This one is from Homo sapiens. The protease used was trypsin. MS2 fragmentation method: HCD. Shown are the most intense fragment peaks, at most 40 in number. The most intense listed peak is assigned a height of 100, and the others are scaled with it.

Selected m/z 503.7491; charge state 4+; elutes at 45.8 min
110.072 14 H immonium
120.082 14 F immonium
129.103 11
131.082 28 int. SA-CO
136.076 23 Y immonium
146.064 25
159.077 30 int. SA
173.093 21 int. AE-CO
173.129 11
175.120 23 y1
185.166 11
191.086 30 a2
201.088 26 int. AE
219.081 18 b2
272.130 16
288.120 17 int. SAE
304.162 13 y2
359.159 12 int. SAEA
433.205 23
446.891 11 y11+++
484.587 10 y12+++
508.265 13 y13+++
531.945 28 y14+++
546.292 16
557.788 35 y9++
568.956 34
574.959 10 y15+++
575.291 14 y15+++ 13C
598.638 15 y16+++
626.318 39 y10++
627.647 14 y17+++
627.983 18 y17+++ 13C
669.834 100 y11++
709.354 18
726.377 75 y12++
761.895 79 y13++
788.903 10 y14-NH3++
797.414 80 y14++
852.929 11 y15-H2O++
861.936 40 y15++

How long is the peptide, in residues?
Peptide length = 18 residues.

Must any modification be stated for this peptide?
No modification to report.

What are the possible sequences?
  MSAEAALSHSYFRSLGER (99%)

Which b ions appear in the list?
b2.

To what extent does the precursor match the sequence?
The calculated m/z comes out at 503.7468, for an error of +4.5 ppm.